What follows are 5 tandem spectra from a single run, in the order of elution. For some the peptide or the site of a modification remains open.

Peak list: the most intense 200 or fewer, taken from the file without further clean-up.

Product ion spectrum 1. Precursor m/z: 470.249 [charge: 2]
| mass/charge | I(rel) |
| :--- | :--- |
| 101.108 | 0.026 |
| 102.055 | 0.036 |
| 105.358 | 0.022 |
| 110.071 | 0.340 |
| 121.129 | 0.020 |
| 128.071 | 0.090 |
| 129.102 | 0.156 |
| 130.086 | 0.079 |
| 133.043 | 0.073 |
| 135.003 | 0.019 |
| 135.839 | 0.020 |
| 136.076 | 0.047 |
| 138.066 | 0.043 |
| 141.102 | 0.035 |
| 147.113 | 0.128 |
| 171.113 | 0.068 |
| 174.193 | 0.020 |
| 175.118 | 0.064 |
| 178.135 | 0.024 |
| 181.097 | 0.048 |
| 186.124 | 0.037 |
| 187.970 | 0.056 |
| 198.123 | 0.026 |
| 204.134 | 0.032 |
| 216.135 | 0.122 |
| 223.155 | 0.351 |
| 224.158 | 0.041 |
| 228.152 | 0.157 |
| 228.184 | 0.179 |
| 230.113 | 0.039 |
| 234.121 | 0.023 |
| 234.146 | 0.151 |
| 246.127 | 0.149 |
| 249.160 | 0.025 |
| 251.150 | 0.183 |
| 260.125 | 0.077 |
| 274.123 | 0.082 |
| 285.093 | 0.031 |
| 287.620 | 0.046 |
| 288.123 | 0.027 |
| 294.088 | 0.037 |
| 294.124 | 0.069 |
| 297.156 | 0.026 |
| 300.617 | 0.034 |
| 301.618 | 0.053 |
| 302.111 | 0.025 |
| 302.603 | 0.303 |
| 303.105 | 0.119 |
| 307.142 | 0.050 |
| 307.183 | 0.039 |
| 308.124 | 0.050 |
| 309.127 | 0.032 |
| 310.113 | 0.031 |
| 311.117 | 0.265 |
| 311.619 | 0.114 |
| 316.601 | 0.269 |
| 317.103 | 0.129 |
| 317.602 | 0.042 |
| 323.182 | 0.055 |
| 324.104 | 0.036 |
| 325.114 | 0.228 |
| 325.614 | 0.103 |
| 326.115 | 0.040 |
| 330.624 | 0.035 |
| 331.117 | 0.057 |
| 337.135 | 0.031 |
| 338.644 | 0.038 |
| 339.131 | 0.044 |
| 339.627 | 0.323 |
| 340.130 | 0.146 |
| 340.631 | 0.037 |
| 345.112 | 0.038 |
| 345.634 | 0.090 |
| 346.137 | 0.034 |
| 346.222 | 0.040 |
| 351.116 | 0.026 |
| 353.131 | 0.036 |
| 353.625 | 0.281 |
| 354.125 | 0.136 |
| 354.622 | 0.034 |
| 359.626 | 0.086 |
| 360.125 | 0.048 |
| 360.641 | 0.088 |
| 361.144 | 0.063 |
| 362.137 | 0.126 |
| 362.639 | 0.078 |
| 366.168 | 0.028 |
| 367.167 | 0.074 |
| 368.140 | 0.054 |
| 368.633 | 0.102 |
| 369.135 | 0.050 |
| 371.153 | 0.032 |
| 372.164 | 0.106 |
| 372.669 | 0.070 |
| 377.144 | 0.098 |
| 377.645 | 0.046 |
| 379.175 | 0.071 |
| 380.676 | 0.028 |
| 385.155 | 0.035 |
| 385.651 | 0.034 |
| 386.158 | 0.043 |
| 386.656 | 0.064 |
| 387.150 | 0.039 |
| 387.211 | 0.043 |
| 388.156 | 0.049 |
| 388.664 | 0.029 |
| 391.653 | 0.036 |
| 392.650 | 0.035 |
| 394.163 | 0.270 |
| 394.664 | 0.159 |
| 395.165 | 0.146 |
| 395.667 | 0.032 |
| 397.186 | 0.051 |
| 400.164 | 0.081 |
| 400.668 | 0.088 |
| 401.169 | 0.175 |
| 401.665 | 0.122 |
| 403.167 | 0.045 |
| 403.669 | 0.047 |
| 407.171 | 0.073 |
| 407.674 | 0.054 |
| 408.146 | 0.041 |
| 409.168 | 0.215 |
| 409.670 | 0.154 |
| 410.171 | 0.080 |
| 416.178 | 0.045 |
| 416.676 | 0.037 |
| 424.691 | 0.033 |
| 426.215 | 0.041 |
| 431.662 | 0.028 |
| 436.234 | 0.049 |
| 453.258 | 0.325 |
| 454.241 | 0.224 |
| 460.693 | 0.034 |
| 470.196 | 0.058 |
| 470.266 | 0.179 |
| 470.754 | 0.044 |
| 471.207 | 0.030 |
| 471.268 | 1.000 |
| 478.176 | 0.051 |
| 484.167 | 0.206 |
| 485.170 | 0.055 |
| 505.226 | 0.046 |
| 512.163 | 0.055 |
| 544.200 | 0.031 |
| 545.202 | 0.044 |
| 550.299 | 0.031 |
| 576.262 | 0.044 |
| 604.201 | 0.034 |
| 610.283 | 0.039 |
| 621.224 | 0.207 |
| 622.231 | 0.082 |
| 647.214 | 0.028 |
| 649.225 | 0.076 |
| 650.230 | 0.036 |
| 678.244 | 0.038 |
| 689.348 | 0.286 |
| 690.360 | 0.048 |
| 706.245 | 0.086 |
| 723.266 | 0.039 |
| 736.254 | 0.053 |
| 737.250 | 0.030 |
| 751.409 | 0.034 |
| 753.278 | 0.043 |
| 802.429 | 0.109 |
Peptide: HILADNEK
Est. probability: 50%
Next best: HIIADNEK [50%]
Peak assignments for the first candidate:
imm K	101.11
imm E	102.06
imm H	110.07
y1-H2O	129.10
y1-NH3	130.09
y1	147.11
a2	223.16
a2 M+1	224.16
b2	251.15
b3-H2O	346.22
y4	505.23
b5	550.30
y5	576.26
y6	689.35
y7	802.43

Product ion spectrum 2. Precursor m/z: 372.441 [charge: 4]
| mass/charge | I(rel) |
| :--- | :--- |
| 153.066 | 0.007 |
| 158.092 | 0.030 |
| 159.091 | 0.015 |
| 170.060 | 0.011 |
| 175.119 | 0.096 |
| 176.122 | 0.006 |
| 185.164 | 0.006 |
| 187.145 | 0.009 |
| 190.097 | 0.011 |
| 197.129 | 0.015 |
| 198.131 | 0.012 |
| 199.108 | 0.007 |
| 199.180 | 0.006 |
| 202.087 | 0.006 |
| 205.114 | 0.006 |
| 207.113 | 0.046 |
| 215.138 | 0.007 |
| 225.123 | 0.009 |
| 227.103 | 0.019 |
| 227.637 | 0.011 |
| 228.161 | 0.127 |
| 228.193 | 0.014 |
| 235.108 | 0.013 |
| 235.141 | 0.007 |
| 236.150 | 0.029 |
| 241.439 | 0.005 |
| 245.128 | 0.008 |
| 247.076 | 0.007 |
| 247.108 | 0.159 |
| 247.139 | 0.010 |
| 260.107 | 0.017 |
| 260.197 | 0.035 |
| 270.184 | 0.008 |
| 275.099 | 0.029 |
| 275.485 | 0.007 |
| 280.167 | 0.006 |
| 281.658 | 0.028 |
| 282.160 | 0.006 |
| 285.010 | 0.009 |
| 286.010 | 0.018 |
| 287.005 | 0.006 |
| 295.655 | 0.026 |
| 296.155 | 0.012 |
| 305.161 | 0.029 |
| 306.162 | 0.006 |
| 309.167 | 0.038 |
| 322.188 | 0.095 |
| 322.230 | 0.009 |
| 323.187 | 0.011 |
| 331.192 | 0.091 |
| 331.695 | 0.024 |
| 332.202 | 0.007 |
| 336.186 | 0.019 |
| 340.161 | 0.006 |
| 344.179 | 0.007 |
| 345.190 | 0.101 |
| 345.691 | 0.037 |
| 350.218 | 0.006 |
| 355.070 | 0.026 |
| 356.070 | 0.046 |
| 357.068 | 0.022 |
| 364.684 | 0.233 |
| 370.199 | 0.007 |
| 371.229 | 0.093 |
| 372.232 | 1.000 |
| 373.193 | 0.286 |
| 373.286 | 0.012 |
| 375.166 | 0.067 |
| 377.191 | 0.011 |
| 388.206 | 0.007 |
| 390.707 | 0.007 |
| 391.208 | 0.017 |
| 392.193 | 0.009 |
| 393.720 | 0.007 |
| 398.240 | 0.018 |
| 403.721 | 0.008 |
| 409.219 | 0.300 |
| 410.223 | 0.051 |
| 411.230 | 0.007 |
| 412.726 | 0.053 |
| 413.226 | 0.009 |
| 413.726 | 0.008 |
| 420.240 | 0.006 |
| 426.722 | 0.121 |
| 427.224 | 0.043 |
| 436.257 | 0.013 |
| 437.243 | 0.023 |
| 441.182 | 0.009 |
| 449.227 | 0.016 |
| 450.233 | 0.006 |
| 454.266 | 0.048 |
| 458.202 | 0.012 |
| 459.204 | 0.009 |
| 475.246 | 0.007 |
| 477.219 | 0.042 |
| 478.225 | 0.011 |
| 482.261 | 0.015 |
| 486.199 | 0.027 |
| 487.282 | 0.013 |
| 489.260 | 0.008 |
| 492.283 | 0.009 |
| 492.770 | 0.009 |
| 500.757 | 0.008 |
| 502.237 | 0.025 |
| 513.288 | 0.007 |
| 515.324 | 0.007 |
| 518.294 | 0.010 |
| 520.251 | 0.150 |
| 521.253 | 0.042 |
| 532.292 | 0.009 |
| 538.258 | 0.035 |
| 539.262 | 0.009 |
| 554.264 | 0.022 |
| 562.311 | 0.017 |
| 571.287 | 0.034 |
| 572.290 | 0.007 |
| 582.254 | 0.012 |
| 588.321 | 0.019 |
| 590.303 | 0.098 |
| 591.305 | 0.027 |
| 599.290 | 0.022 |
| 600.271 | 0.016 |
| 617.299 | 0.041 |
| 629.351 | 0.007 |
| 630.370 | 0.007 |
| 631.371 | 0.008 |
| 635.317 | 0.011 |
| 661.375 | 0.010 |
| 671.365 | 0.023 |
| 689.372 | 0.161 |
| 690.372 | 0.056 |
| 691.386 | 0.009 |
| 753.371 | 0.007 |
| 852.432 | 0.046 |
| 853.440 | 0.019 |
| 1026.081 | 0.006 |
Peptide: TTHHLVYPESFR
Est. probability: 99%
Mods: none; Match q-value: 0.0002
Peak assignments:
y1-NH3	158.09
y1	175.12
y1 M+1	176.12
int PE-CO	199.11
y3++	205.11
int SF-CO	207.11
int PE	227.10
int SF	235.11
b5++	295.66
b5++ M+1	296.16
y2-NH3	305.16
y2-NH3 M+1	306.16
y2	322.19
b6-H2O++	336.19
b3	340.16
b6++	345.19
b6++ M+1	345.69
int HLV	350.22
int HHL	388.21
y3-H2O	391.21
y3-NH3	392.19
y3	409.22
y3 M+1	410.22
y3 M+2	411.23
b7++	426.72
b7++ M+1	427.22
y7++	449.23
b8++	475.25
b4	477.22
b4 M+1	478.23
int THHL	489.26
y4-H2O	520.25
y4-H2O M+1	521.25
y4	538.26
y4 M+1	539.26
a5	562.31
b5	590.30
b5 M+1	591.31
y5-H2O	617.30
y5	635.32
a6	661.38
b6-H2O	671.37
b6	689.37
b6 M+1	690.37
b7	852.43
b7 M+1	853.44

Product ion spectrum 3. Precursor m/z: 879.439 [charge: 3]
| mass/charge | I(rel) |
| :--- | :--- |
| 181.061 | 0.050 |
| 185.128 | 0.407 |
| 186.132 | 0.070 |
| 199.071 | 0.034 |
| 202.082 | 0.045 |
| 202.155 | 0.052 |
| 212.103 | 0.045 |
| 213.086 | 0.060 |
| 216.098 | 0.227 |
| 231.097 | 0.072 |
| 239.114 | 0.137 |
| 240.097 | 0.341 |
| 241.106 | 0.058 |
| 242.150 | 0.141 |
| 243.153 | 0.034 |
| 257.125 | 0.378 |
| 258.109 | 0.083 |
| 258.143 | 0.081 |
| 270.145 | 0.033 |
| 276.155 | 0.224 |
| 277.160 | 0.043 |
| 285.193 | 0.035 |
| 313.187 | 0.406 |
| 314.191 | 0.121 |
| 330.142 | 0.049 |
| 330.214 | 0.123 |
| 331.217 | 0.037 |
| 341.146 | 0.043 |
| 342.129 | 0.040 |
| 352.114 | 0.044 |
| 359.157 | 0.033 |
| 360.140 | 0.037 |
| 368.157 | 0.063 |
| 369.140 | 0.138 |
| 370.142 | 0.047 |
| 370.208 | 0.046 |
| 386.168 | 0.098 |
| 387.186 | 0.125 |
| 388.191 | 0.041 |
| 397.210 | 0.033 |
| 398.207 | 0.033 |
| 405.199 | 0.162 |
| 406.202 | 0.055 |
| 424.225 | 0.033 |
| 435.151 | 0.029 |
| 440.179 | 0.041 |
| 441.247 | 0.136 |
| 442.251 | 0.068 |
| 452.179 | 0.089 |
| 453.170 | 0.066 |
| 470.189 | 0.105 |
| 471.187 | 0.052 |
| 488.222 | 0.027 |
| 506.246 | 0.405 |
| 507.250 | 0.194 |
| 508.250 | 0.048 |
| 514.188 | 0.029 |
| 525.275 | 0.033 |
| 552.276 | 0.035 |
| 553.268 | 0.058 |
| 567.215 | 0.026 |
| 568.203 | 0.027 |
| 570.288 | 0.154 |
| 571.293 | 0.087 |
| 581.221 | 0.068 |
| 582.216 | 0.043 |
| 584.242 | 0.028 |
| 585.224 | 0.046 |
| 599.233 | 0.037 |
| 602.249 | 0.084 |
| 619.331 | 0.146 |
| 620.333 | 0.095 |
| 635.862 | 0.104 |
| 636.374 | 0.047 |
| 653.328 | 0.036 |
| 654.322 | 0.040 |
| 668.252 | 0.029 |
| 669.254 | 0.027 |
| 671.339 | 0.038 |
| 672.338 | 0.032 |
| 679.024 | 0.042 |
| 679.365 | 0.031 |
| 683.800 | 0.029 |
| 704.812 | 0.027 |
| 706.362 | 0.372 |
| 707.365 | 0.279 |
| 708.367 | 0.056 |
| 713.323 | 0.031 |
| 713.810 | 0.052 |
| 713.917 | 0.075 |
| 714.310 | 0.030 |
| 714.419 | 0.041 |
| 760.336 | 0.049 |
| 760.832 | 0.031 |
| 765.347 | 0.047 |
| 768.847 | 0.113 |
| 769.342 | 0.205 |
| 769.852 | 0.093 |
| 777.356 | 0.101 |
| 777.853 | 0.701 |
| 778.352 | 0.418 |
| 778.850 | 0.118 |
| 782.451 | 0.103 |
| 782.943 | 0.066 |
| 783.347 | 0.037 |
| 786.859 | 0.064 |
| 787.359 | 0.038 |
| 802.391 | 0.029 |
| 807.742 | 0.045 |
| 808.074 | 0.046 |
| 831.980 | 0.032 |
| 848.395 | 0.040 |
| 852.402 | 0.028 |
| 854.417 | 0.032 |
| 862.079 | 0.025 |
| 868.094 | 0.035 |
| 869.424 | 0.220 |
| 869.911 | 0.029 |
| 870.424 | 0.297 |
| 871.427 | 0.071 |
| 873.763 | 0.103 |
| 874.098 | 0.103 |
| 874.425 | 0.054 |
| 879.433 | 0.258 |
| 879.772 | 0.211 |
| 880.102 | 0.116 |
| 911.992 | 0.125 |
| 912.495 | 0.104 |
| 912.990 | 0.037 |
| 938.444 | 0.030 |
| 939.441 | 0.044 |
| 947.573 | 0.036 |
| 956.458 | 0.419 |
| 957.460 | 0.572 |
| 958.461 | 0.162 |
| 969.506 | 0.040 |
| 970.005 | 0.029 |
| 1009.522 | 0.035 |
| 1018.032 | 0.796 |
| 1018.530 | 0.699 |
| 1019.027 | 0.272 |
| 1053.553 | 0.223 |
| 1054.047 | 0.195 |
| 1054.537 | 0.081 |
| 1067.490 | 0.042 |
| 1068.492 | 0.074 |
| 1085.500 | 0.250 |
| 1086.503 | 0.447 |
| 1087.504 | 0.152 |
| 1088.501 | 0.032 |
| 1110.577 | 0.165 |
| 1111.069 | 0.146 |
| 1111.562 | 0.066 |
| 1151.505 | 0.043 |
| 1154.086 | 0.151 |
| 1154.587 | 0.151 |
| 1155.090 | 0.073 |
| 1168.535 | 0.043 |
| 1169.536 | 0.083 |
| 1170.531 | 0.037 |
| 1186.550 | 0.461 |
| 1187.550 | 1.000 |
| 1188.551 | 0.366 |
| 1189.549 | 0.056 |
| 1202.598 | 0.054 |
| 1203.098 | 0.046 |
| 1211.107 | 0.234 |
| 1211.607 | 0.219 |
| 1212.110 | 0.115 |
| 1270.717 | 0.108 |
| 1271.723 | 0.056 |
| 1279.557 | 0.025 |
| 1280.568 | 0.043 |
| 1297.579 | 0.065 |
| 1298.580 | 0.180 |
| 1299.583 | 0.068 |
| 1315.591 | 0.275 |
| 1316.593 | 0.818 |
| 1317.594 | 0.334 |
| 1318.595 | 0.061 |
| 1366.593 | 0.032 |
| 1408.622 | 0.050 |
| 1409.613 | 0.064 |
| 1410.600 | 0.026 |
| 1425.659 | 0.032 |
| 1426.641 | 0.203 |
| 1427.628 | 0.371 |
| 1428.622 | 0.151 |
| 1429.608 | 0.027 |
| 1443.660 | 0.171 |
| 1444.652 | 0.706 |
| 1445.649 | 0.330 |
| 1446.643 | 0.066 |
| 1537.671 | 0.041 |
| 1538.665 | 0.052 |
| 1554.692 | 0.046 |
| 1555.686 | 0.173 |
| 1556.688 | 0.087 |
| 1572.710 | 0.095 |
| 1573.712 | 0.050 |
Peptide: SQNSNAPDC[Carbamidomethyl]VHRPPEGYLAVAVVR
Est. probability: 90%
Mods: carbamidomethylation on C9; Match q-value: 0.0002
Peak assignments:
b2-NH3	199.07
b2	216.10
b3	330.14
b5-NH3	514.19
b6-H2O	584.24
b6-NH3	585.22
b6	602.25
y12++	635.86
b12++	683.80
y13++	713.92
y13++ M+1	714.42
y14++	782.45
y22+++	807.74
y22+++ M+1	808.07
y15++	831.98
parent-NH3+++	873.76
parent-NH3+++ M+1	874.10
parent-NH3+++ M+2	874.43
y16++	911.99
y16++ M+1	912.50
y16++ M+2	912.99
y9	947.57
y17++	969.51
y17++ M+1	970.01
y18-NH3++	1009.52
y18++	1018.03
y18++ M+1	1018.53
y18++ M+2	1019.03
y19++	1053.55
y19++ M+1	1054.05
y20++	1110.58
y20++ M+1	1111.07
y20++ M+2	1111.56
y21++	1154.09
y21++ M+1	1154.59
y21++ M+2	1155.09
y22-NH3++	1202.60
y22-NH3++ M+1	1203.10
y22++	1211.11
y22++ M+1	1211.61
y22++ M+2	1212.11
y12	1270.72
y12 M+1	1271.72
b12	1366.59

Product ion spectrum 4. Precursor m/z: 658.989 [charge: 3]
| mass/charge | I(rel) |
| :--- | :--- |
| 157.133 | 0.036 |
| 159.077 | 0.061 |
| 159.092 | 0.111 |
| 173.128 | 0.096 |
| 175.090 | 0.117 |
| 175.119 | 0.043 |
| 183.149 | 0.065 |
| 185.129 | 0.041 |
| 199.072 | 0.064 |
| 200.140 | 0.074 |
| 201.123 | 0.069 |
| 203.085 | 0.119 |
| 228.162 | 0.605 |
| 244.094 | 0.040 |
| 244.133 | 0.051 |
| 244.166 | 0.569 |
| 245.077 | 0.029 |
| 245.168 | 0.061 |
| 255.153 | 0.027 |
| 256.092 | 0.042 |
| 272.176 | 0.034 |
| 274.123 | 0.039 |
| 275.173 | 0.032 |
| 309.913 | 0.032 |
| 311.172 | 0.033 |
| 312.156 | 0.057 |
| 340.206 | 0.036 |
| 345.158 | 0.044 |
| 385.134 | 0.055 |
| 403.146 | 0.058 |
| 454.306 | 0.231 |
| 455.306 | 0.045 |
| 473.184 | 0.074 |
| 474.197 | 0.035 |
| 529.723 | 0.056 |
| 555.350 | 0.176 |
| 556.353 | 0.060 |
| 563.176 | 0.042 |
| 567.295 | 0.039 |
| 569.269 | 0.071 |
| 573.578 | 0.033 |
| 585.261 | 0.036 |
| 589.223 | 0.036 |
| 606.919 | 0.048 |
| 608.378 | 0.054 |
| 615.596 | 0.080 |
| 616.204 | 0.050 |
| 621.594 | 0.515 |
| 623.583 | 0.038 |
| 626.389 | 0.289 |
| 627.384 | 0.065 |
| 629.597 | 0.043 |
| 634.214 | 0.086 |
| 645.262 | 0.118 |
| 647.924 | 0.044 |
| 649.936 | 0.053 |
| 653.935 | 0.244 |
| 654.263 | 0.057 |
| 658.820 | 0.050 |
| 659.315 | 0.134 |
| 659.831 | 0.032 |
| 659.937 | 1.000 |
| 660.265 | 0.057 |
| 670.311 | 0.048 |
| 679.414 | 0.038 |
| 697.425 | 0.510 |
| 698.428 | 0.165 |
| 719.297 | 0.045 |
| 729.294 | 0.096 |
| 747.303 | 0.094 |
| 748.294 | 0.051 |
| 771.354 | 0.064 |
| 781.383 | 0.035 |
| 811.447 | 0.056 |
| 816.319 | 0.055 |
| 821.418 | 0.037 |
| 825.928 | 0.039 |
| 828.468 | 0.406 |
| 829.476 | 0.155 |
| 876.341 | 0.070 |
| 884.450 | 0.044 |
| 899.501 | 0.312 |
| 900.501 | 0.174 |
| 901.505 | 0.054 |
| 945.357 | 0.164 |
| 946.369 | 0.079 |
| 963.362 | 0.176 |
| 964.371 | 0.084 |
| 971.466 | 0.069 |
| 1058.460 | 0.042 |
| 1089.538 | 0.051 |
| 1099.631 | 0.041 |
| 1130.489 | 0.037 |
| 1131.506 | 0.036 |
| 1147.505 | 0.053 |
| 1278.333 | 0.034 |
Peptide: GTDEC[Carbamidomethyl]AIESIAMAATPIPK
Est. probability: 99%
Mods: carbamidomethylation on C5; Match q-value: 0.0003
Peak assignments:
int AI-CO	157.13
b2	159.08
int SI-CO	173.13
int AM-CO	175.09
int AI	185.13
int SI	201.12
int AM	203.09
y2	244.17
int DE	245.08
y2 M+1	245.17
b3-H2O	256.09
int AMA	274.12
y7-H2O++	340.21
int C[Carbamidomethyl]AI	345.16
b4-H2O	385.13
b4	403.15
y4	454.31
y4 M+1	455.31
y5	555.35
y5 M+1	556.35
b5	563.18
y6-H2O	608.38
b6-H2O	616.20
y6	626.39
b6	634.21
y7-H2O	679.41
y7	697.43
y7 M+1	698.43
b7-H2O	729.29
b7	747.30
y8-NH3	811.45
y8	828.47
y8 M+1	829.48
b8	876.34
y9	899.50
y9 M+1	900.50
y9 M+2	901.51
b9-H2O	945.36
b9-H2O M+1	946.37
b9	963.36
b9 M+1	964.37
y11	1099.63
b11	1147.51

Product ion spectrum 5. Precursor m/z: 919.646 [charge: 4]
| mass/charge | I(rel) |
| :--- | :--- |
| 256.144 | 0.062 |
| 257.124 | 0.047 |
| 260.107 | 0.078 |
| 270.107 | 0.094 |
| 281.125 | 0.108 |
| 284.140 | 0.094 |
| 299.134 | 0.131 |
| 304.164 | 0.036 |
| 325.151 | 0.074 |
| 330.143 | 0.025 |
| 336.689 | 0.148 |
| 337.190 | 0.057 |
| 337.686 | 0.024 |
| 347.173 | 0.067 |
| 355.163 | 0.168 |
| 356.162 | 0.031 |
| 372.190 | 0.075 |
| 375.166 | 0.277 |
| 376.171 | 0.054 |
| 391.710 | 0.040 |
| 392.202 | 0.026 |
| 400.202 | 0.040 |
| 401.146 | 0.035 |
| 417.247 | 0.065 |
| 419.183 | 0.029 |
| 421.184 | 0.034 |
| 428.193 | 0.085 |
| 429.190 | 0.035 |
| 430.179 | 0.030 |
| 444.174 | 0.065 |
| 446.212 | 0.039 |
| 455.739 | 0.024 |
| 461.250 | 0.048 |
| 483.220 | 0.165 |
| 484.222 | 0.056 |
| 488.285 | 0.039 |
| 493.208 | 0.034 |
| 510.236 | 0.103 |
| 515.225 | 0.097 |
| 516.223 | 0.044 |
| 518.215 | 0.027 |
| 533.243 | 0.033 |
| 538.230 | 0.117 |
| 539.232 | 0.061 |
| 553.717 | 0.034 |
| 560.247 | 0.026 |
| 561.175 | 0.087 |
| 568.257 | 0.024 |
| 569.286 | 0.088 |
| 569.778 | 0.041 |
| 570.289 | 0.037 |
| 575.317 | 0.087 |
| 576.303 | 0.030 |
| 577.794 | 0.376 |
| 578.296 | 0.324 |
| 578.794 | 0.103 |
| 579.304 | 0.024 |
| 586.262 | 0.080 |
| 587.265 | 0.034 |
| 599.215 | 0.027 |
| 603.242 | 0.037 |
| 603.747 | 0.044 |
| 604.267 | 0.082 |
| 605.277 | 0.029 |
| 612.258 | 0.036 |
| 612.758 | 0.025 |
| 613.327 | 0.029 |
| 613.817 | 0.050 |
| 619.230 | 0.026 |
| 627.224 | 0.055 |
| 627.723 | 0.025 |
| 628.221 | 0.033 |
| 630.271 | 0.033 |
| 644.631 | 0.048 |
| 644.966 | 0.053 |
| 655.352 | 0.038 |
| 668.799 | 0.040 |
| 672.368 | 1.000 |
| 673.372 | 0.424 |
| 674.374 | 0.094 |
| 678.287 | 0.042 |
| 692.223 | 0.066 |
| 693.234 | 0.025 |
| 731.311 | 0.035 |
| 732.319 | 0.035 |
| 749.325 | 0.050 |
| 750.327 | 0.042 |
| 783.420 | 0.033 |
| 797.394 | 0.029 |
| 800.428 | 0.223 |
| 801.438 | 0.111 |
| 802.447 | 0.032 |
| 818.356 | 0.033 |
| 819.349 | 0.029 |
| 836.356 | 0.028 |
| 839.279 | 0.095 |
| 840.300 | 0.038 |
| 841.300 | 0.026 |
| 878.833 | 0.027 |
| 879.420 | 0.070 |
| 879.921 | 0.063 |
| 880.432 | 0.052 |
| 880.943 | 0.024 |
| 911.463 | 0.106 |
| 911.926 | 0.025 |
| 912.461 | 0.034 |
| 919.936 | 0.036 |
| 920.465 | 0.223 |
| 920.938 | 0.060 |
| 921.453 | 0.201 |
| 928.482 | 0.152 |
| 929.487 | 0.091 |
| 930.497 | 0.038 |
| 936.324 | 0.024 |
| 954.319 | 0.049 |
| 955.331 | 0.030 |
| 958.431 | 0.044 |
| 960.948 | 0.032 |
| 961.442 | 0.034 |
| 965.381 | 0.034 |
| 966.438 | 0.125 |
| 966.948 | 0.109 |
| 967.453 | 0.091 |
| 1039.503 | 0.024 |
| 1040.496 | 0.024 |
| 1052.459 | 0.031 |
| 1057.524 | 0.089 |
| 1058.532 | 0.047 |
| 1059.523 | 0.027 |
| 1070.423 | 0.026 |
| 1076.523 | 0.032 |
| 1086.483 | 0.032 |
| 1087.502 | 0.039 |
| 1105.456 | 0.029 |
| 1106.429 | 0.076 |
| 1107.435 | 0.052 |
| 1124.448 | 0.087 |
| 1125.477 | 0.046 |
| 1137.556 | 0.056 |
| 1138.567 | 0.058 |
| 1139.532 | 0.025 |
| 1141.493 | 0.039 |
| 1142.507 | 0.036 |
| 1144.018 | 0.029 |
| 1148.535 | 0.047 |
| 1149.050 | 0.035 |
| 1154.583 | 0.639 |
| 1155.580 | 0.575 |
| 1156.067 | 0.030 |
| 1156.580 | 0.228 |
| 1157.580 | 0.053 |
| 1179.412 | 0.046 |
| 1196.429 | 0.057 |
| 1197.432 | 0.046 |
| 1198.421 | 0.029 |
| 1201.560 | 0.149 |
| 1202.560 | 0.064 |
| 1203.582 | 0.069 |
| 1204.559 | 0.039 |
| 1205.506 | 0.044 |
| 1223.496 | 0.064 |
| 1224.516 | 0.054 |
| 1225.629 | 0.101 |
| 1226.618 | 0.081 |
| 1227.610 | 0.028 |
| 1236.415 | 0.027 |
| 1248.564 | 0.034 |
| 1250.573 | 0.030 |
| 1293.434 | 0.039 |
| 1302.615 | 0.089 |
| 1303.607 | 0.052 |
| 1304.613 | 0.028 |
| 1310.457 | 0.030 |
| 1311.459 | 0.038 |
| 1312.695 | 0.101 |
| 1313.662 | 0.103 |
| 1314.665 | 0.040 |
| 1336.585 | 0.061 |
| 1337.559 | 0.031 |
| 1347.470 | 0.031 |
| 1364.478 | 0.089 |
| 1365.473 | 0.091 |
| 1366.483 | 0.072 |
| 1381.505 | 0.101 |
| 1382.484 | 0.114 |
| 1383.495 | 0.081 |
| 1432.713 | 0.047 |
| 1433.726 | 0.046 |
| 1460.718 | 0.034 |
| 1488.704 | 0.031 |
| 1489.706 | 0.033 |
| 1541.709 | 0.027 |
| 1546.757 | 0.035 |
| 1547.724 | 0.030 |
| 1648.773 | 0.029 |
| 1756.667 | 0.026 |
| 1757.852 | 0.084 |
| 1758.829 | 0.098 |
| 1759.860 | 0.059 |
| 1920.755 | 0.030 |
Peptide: DGPMC[Carbamidomethyl]MFDNQGGAPNYYPNSFSAPEQQPSALER
Est. probability: 99%
Mods: carbamidomethylation on C5; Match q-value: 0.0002
Peak assignments:
int QQ	257.12
b3	270.11
int PNS-H2O	281.13
int PNS	299.13
y2	304.16
y6++	336.69
y6++ M+1	337.19
int PEQ	355.16
int PEQ M+1	356.16
int PNY	375.17
int PNY M+1	376.17
y7-H2O++	391.71
y7-NH3++	392.20
b4	401.15
y3	417.25
y8-H2O++	455.74
int PEQQ	483.22
int PEQQ M+1	484.22
y4	488.29
int PNYY	538.23
int PNYY M+1	539.23
b5	561.18
y10-NH3++	569.29
y5	575.32
y10++	577.79
y10++ M+1	578.30
y10++ M+2	578.79
y6-NH3	655.35
y6	672.37
y6 M+1	673.37
y6 M+2	674.37
b6	692.22
int PNYYPN	749.33
int PNYYPN M+1	750.33
y7	800.43
y7 M+1	801.44
y7 M+2	802.45
b7	839.28
y16++	879.42
y16++ M+1	879.92
y8-NH3	911.46
y8-NH3 M+1	912.46
y8	928.48
y8 M+1	929.49
y8 M+2	930.50
b8	954.32
y17++	960.95
y17++ M+1	961.44
y9-NH3	1040.50
y9	1057.52
y9 M+1	1058.53
y10-NH3	1137.56
y10-NH3 M+1	1138.57
y20-NH3++	1139.53
y10	1154.58
y10 M+1	1155.58
y10 M+2	1156.58
y10 M+3	1157.58
b10-NH3	1179.41
b10	1196.43
b10 M+1	1197.43
y11	1225.63
b11-NH3	1236.42
b12-NH3	1293.43
b12	1310.46
b12 M+1	1311.46
b13-NH3	1364.48
b13-NH3 M+1	1365.47
b13-NH3 M+2	1366.48
b13	1381.51
y14	1546.76
y16	1757.85

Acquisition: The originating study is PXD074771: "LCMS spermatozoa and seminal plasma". Sampled organism(s): Equus caballus. Paired proteomic comparison of seminal plasma and spermatozoa fractions obtained from the same ejaculates of adult stallions. The aim is to compare abundance-based functional specialization between the two semen compartments. Conditions of this sample: material: seminal plasma. Proteins were proteolysed with trypsin. Instrument: Q Exactive HF; fragmentation: HCD.